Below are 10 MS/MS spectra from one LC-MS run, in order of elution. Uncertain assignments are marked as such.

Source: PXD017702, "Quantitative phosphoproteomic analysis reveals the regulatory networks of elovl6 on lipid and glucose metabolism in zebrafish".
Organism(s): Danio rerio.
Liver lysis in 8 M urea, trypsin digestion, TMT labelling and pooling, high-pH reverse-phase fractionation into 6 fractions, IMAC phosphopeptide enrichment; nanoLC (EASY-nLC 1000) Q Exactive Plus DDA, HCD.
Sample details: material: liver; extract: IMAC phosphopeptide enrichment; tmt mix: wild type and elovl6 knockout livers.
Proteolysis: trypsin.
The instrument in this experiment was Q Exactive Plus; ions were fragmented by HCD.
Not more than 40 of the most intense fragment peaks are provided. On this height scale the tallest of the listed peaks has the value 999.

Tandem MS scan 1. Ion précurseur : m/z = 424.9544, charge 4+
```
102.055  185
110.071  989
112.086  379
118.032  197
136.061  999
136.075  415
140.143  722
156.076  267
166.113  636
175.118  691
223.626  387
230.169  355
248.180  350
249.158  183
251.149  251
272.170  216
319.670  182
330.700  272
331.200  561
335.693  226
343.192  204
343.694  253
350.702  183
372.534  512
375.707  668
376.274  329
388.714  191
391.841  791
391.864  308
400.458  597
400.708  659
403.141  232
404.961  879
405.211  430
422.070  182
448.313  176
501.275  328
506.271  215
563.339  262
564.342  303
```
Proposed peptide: (+229.16)-T(+79.97)RSNPEGAEDRR
Chance of being right: 50%
Not ruled out: (+229.16)-TRS(+79.97)NPEGAEDRR [40%]
Same sequence; the site is what is uncertain.
Annotation, taking the likeliest candidate: 102.06 (Imm-E), 112.09 (Imm-R-NH3), 166.11 (y2 2+), 175.12 (y1), 223.63 (y3 2+), 230.17 (cleaved tag), 335.69 (b4-H3PO4 2+), 400.46 (parent-H3PO4 4+), 400.71 (parent-H3PO4 4+ isotope)

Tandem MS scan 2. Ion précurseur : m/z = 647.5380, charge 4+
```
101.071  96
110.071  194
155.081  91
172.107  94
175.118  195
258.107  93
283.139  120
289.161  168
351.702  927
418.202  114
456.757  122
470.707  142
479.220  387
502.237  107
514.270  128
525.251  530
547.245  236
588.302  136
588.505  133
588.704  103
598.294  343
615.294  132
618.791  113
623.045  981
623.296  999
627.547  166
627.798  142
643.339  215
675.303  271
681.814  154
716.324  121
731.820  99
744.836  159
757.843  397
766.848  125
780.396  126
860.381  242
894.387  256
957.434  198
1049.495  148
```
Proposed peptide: (+229.16)-EFHHGPDPT(+79.97)DSTPGQQEENR
Chance of being right: 90%
Annotation: 101.07 (Imm-Q), 110.07 (Imm-H), 155.08 (internal GP), 175.12 (y1), 258.11 (internal QE), 283.14 (internal PGQ), 289.16 (y2), 418.20 (y3), 470.71 (y8-NH3 2+), 479.22 (y8 2+), 525.25 (b7 2+), 547.25 (y4), 615.29 (b9-H3PO4 2+), 643.34 (b3), 675.30 (y5), 716.32 (b11-H3PO4 2+), 766.85 (b12-H3PO4 2+), 780.40 (b4), 860.38 (y7), 957.43 (y8), 1049.50 (b7)

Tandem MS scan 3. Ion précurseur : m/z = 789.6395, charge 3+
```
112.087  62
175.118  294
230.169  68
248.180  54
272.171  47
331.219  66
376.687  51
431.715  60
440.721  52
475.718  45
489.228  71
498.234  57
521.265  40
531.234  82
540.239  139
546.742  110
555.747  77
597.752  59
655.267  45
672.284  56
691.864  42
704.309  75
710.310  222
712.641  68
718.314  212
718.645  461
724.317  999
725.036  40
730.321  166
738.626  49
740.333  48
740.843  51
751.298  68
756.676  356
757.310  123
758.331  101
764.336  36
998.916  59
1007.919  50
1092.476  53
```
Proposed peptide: (+229.16)-YRES(+79.97)DDDES(+79.97)EYEERR
Chance of being right: 99%
Annotation: 112.09 (Imm-R-NH3), 175.12 (y1), 230.17 (cleaved tag), 331.22 (y2), 376.69 (y5 2+), 431.72 (b5-H3PO4 2+), 475.72 (y7-H3PO4 2+), 489.23 (b6-H3PO4 2+), 540.24 (y8-H3PO4 2+), 546.74 (b7-H3PO4 2+), 597.75 (y9-H3PO4 2+), 655.27 (y10-H3PO4 2+), 1092.48 (b7-H3PO4)

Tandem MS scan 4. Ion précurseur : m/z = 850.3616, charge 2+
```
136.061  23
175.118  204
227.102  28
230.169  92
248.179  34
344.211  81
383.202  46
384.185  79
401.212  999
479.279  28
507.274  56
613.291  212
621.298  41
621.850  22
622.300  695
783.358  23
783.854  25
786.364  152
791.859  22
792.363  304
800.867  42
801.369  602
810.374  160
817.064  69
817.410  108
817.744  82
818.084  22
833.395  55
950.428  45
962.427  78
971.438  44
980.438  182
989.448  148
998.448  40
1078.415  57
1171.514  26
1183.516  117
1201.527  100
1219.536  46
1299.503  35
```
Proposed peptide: (+229.16)-NYDPNSS(+79.97)PDPER
Chance of being right: 90%
Not ruled out: (+229.16)-NYDPNS(+79.97)SPDPER [5%]
Same sequence; the site is what is uncertain.
Annotation, taking the likeliest candidate: 175.12 (y1), 227.10 (internal PE), 230.17 (cleaved tag), 344.21 (b1), 383.20 (y3-H2O), 384.19 (y3-NH3), 401.21 (y3), 479.28 (a2), 507.27 (b2), 613.29 (y5), 622.30 (b3), 801.37 (parent-H3PO4 2+), 833.40 (b5), 980.44 (y9-H3PO4), 989.45 (b7-H3PO4), 1078.42 (y9), 1201.53 (b9-H3PO4), 1299.50 (b9)

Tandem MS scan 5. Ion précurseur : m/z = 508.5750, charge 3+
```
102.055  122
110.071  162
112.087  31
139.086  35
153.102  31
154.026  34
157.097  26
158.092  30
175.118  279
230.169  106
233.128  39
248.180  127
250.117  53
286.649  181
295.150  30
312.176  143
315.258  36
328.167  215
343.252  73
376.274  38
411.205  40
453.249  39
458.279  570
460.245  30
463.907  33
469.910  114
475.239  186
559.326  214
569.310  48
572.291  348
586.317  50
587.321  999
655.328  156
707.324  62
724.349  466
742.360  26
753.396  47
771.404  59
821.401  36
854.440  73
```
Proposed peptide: (+229.16)-IDEPST(+79.97)PYHR
Chance of being right: 99%
Annotation: 102.06 (Imm-E), 110.07 (Imm-H), 112.09 (Imm-R-NH3), 158.09 (y1-NH3), 175.12 (y1), 230.17 (cleaved tag), 286.65 (y4 2+), 295.15 (y2-NH3), 312.18 (y2), 315.26 (a1), 328.17 (y5-H3PO4 2+), 343.25 (b1), 458.28 (b2), 475.24 (y3), 559.33 (a3), 569.31 (b3-H2O), 572.29 (y4), 587.32 (b3), 655.33 (y5-H3PO4), 742.36 (y6-H3PO4), 753.40 (b5-H2O), 771.40 (b5), 854.44 (b6-H3PO4)

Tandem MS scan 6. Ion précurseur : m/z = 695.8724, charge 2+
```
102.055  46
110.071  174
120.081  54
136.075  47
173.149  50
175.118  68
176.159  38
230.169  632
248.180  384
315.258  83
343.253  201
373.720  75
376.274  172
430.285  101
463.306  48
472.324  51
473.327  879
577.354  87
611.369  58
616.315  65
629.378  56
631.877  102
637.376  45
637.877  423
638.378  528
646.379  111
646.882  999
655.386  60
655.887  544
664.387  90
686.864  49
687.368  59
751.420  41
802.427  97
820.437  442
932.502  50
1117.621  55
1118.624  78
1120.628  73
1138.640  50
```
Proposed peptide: (+229.16)-LSFSSS(+79.97)PK(+229.16)
Chance of being right: 98%
Annotation: 120.08 (Imm-F), 230.17 (cleaved tag), 315.26 (a1), 343.25 (b1), 376.27 (y1), 430.29 (b2), 473.33 (y2), 577.35 (b3), 629.38 (y4-H3PO4), 646.38 (b4-H2O), 646.88 (parent-H3PO4 2+), 664.39 (b4), 686.86 (parent-H2O 2+), 687.37 (parent-H2O 2+ isotope), 751.42 (b5), 820.44 (b6-H3PO4)

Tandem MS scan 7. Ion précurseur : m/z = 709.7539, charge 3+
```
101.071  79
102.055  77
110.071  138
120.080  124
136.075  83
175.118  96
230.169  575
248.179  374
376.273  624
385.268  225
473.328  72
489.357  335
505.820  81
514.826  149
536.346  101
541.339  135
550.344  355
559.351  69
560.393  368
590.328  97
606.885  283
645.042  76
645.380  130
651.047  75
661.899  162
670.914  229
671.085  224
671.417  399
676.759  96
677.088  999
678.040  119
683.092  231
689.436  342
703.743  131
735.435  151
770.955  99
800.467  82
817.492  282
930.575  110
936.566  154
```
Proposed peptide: (+229.16)-K(+229.16)IS(+79.97)GTTALQEALK(+229.16)
Chance of being right: 90%
Not ruled out: (+229.16)-K(+229.16)ISGTT(+79.97)ALQEALK(+229.16) [5%]
Same sequence; the site is what is uncertain.
Annotation, taking the likeliest candidate: 101.07 (Imm-Q), 102.06 (Imm-E), 230.17 (cleaved tag), 376.27 (y1), 385.27 (b3-H3PO4 2+), 489.36 (y2), 514.83 (b6-H3PO4 2+), 550.34 (b7-H3PO4 2+), 560.39 (y3), 590.33 (b7-H2O 2+), 606.89 (b8-H3PO4 2+), 670.91 (b9-H3PO4 2+), 677.09 (parent-H3PO4 3+), 689.44 (y4), 703.74 (parent-H2O 3+), 735.44 (b10-H3PO4 2+), 770.96 (b11-H3PO4 2+), 800.47 (y5-NH3), 817.49 (y5), 930.58 (y6)

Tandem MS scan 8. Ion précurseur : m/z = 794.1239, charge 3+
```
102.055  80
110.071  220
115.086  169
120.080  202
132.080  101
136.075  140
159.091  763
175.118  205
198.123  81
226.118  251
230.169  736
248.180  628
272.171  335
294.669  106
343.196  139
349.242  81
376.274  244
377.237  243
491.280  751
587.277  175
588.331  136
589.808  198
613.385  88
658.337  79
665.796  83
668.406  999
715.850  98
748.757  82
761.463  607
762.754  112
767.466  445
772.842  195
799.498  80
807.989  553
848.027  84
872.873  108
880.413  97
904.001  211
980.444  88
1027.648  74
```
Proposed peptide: (+229.16)-FNPPPPPVVK(+229.16)T(+79.97)PPVLSR
Chance of being right: 90%
Annotation: 120.08 (Imm-F), 175.12 (y1), 230.17 (cleaved tag), 349.24 (a1), 377.24 (b1), 491.28 (b2), 588.33 (b3), 668.41 (y6), 761.46 (parent-H3PO4 3+), 799.50 (y13-H3PO4 2+), 807.99 (b11-H3PO4 2+), 848.03 (y14-H3PO4 2+)

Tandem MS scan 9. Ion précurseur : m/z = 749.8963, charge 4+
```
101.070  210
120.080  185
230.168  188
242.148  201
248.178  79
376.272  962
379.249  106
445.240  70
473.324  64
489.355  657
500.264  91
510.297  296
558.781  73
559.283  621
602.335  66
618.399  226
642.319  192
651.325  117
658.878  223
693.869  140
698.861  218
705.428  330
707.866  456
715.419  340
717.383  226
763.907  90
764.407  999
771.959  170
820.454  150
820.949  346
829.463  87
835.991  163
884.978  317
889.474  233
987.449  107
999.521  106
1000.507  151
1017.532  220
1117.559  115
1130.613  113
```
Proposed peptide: (+229.16)-S(+79.97)K(+229.16)TFDPSLLLQIQS(+79.97)DSELK(+229.16)
Chance of being right: 80%
Not ruled out: (+229.16)-SK(+229.16)T(+79.97)FDPSLLLQIQS(+79.97)DSELK(+229.16) [15%]
Same sequence; the site is what is uncertain.
Annotation, taking the likeliest candidate: 101.07 (Imm-Q), 120.08 (Imm-F), 230.17 (cleaved tag), 242.15 (internal LQ), 376.27 (y1), 379.25 (b3-H3PO4 2+), 445.24 (y6-H3PO4 2+), 489.36 (y2), 510.30 (b5-H3PO4 2+), 559.28 (b5 2+), 602.34 (b7-H3PO4 2+), 618.40 (y3), 642.32 (b7-H2O 2+), 651.33 (b7 2+), 658.88 (b8-H3PO4 2+), 698.86 (b8-H2O 2+), 705.43 (y4), 707.87 (b8 2+), 715.42 (b9-H3PO4 2+), 764.41 (b9 2+), 771.96 (b10-H3PO4 2+), 820.45 (y5), 820.95 (b10 2+), 835.99 (b11-H3PO4 2+), 884.98 (b11 2+), 889.47 (y6-H3PO4), 987.45 (y6), 999.52 (parent 3+), 1017.53 (y7-H3PO4), 1117.56 (b5), 1130.61 (y8-H3PO4)

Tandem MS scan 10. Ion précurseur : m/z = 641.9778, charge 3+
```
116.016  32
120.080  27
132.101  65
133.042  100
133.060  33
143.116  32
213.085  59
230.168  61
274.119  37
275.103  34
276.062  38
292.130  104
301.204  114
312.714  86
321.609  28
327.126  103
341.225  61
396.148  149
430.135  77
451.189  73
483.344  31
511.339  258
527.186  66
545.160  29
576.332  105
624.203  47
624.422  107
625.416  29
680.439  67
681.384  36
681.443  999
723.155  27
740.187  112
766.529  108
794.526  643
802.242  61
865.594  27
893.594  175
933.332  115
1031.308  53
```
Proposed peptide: (+229.16)-APLLGLVPDNS(+79.97)MDC(+57.02)L
Chance of being right: 99%
Annotation: 132.10 (y1), 133.04 (Imm-C(cam)), 213.09 (internal PD), 230.17 (cleaved tag), 274.12 (y2-H2O), 276.06 (internal DC(+57.02)), 292.13 (y2), 301.20 (b1), 327.13 (internal PDN), 483.34 (a3), 511.34 (b3), 624.42 (b4), 681.44 (b5), 740.19 (internal PDNS(+79.97)MD), 766.53 (a6), 794.53 (b6), 865.59 (a7), 893.59 (b7), 933.33 (y8-H3PO4), 1031.31 (y8)